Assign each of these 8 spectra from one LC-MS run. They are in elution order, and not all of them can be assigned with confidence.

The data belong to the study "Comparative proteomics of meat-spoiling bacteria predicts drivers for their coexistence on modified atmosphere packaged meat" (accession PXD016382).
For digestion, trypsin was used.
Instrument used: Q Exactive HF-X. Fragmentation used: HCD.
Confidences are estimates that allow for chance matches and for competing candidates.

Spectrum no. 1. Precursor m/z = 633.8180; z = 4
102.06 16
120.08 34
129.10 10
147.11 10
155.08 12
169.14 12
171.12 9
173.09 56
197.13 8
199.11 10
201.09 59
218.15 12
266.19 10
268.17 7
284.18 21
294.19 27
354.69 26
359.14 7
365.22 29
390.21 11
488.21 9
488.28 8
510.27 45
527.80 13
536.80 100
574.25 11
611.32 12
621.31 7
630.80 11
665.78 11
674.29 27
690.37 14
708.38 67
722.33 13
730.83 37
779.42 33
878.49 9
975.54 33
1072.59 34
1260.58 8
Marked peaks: [(147.11, "y1 +K"), (284.18, "y2 +H"), (510.27, "y4 +PE"), (611.32, "y5 +T"), (708.38, "y6 +P"), (354.69, "y6 2+"), (779.42, "y7 +A"), (390.21, "y7 2+"), (878.49, "y8 +V"), (975.54, "y9 +P"), (488.28, "y9 2+"), (1072.59, "y10 +P"), (536.80, "y10 2+"), (201.09, "b2 +AE"), (674.29, "b12 2+"), (730.83, "b13 2+ +I"), (129.10, "y1-H2O"), (690.37, "y6-H2O"), (527.80, "y10-H2O 2+"), (665.78, "b12-NH3 2+"), (722.33, "b13-NH3 2+"), (173.09, "a2"), (169.14, "int. PV-CO"), (171.12, "int. VA"), (197.13, "int. PV"), (199.11, "int. PT"), (268.17, "int. PVA"), (294.19, "int. PPV"), (365.22, "int. PPVA"), (102.06, "imm(E)"), (120.08, "imm(F)")]
Call: AEFNDNKQNN(deam)GNIPPVAPTPEHK (weak) or AEFN(deam)DNKQNNGNIPPVAPTPEHK (very weak) or AEFNDN(deam)KQNNGNIPPVAPTPEHK (very weak) or AEFNDNKQN(deam)NGNIPPVAPTPEHK (very weak)
Localization is not certain.

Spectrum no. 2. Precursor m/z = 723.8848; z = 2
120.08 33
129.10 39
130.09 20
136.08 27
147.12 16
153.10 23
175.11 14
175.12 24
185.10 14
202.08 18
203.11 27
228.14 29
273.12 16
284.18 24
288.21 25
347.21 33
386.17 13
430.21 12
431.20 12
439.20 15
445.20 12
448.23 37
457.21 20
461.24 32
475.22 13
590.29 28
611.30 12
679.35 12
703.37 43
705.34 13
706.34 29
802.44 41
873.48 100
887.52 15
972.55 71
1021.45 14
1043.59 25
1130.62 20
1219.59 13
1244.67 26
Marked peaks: [(147.12, "y1 +K"), (461.24, "y5"), (590.29, "y6 +E"), (703.37, "y7 +L"), (802.44, "y8 +V"), (873.48, "y9 +A"), (972.55, "y10 +V"), (1043.59, "y11 +A"), (1130.62, "y12 +S"), (1244.67, "y13 +N"), (203.11, "b2 +TT"), (475.22, "b5 +NSA"), (129.10, "y1-H2O"), (130.09, "y1-NH3"), (185.10, "b2-H2O"), (386.17, "b4-H2O"), (457.21, "b5-H2O"), (175.11, "a2"), (202.08, "int. NS"), (273.12, "int. NSA")]
Call: TTNSAVAVLEGGEAK (very strong)
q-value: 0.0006
Cleavage: one end was not made by the enzyme

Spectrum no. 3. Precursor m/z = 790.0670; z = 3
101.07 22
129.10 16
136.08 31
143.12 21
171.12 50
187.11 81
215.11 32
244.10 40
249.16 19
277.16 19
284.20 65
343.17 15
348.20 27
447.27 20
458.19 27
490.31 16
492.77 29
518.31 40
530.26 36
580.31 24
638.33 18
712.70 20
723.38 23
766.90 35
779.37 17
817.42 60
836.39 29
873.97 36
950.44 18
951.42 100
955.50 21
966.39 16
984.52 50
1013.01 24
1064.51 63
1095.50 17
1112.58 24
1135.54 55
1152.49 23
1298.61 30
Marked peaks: [(530.26, "y4"), (984.52, "y8"), (492.77, "y8 2+"), (1112.58, "y10 +GA"), (638.33, "y11 2+ +Y"), (723.38, "y13 2+ +GL"), (766.90, "y14 2+ +S"), (817.42, "y15 2+ +T"), (873.97, "y16 2+ +L"), (955.50, "y17 2+ +Y"), (1013.01, "y18 2+ +D"), (215.11, "b2 +DV"), (343.17, "b3 +Q"), (458.19, "b4 +D"), (187.11, "a2"), (143.12, "int. GL-CO"), (171.12, "int. GL"), (244.10, "int. QD"), (249.16, "int. YL-CO"), (277.16, "int. YL"), (101.07, "imm(Q)"), (136.08, "imm(Y)")]
Call: DVQDYLTSGLYGAPQTKPEER at M+1 (very strong)
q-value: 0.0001

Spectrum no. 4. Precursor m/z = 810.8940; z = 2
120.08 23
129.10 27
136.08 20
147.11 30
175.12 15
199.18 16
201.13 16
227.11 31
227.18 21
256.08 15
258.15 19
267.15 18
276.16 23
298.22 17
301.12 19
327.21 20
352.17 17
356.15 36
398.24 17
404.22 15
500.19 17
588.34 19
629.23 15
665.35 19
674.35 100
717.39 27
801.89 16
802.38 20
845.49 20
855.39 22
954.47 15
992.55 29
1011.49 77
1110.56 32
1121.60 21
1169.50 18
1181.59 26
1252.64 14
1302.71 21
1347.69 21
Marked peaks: [(147.11, "y1 +K"), (276.16, "y2 +E"), (404.22, "y3 +Q"), (588.34, "y5 +AL"), (717.39, "y6 +E"), (845.49, "y7 +K"), (992.55, "y8 +F"), (1121.60, "y9 +E"), (1347.69, "y11 +PE"), (674.35, "y11 2+"), (500.19, "b4"), (629.23, "b5 +E"), (129.10, "y1-H2O"), (258.15, "y2-H2O"), (665.35, "y11-H2O 2+"), (256.08, "b2-H2O"), (801.89, "prec-H2O 2+"), (802.38, "prec-NH3 2+"), (227.11, "int. PE"), (356.15, "int. PEE"), (120.08, "imm(F)")]
Call: (fo)-MNPEEFKEALQEK (strong)
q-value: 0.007

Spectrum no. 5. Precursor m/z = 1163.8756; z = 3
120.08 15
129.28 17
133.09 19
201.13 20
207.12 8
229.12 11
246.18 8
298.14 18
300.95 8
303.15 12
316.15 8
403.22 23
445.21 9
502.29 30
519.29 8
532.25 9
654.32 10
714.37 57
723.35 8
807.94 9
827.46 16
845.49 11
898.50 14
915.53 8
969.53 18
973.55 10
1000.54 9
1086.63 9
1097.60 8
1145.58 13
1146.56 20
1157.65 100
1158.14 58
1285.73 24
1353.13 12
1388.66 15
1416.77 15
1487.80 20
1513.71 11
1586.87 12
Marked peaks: [(403.22, "y3 +PMR"), (502.29, "y4 +V"), (714.37, "y6 +PD"), (827.46, "y7 +L"), (898.50, "y8 +A"), (969.53, "y9 +A"), (807.94, "y14 2+"), (1353.13, "y23 2+"), (1388.66, "y24 2+ +A"), (1513.71, "y26 2+ +SY"), (229.12, "b2 +EV"), (316.15, "b3 +S"), (298.14, "b3-H2O"), (445.21, "b4-H2O"), (532.25, "b5-H2O"), (201.13, "a2"), (120.08, "imm(F)")]
Call: EVSFSYADDEEAC(cam)EEIKNQFQAALPDVPMR at M+1 (strong)
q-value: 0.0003

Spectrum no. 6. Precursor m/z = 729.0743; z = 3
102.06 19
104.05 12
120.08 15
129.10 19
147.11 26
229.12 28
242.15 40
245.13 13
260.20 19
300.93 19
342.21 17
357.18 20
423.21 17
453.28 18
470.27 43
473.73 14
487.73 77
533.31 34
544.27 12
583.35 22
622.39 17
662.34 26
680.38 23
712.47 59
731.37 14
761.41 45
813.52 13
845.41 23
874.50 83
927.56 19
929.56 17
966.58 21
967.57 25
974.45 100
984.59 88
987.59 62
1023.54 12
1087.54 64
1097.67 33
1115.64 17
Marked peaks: [(147.11, "y1 +K"), (260.20, "y2 +I"), (712.47, "y6"), (813.52, "y7 +T"), (927.56, "y8 +N"), (984.59, "y9 +G"), (1097.67, "y10 +I"), (245.13, "b2 +ML"), (731.37, "b6"), (845.41, "b7 +N"), (423.21, "b7 2+"), (974.45, "b8 +E"), (487.73, "b8 2+"), (1087.54, "b9 +L"), (544.27, "b9 2+"), (129.10, "y1-H2O"), (966.58, "y9-H2O"), (357.18, "b6-H2O 2+"), (470.27, "int. NELI"), (102.06, "imm(E)"), (104.05, "imm(M)"), (120.08, "imm(F)")]
Call: MLFH(ox)SVNELIGNTPLLEIK at M+1 (moderate) or M(ox)LFHSVNELIGNTPLLEIK at M+1 (very weak)
Localization is not certain.

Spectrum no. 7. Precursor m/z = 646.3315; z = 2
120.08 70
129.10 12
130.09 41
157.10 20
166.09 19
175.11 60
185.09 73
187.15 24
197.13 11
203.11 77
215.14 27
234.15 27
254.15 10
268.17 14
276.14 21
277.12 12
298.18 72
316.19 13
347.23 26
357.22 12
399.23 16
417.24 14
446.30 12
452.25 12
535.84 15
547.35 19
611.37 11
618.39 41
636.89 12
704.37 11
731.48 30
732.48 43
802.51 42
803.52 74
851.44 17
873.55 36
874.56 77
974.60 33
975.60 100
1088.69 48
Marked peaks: -
Call: unidentified

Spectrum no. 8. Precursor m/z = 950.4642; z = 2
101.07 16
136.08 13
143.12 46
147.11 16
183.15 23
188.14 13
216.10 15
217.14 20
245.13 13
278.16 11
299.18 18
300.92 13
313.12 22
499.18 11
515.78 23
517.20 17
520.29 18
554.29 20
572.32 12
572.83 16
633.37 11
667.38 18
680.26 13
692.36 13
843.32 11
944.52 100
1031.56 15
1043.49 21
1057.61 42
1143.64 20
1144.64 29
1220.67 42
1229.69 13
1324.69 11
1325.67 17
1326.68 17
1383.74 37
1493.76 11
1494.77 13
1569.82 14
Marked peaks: [(147.11, "y1 +K"), (278.16, "y2 +M"), (633.37, "y5 +IEI"), (944.52, "y8 +PDV"), (1057.61, "y9 +L"), (1220.67, "y10 +Y"), (1383.74, "y11 +Y"), (1569.82, "y13 +GE"), (517.20, "b5"), (680.26, "b6 +Y"), (843.32, "b7 +Y"), (1494.77, "y12-H2O"), (313.12, "b3-H2O"), (499.18, "b5-H2O"), (216.10, "int. SQ"), (217.14, "int. IM-CO"), (245.13, "int. IM"), (554.29, "int. PDVIE"), (667.38, "int. PDVIEI"), (101.07, "imm(Q)"), (136.08, "imm(Y)")]
Call: N(deam)SQGEYYLPDVIEIMK (strong)